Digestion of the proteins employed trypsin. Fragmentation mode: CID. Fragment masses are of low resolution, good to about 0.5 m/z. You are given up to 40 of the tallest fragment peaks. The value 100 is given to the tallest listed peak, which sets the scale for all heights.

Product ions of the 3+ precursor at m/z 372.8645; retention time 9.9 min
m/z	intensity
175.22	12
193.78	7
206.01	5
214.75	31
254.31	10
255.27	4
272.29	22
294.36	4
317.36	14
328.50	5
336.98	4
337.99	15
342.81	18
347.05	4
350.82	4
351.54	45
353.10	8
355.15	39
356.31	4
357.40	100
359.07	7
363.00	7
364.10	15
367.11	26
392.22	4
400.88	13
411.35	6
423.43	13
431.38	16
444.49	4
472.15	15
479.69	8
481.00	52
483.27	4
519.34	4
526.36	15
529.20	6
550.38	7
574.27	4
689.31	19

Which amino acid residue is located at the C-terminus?
Arginine, written R.

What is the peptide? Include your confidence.
1. [TMT6plex]-SPC[Carbamidomethyl]DRPR (high, 95%)

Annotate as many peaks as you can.
| m/z | ion |
|---|---|
| 175.22 | y(1)+ |
| 214.75 | y(3)++ |
| 254.31 | y(2)-H2O+ |
| 272.29 | y(2)+ |
| 317.36 | b(1)+ |
| 367.11 | precursor-H2O+++ |
| 400.88 | y(6)++ |
| 411.35 | y(3)-NH3+ |
| 423.43 | b(5)++ |
| 472.15 | b(6)++ |
| 526.36 | y(4)-NH3+ |
| 574.27 | b(3)+ |
| 689.31 | b(4)+ |

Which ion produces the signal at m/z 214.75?
That peak, m/z 214.75, is y(3)++: the last 3 residues (RPR), charge 2+.

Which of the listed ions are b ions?
b1, b3, b4, b5 and b6.

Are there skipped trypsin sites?
No missed sites.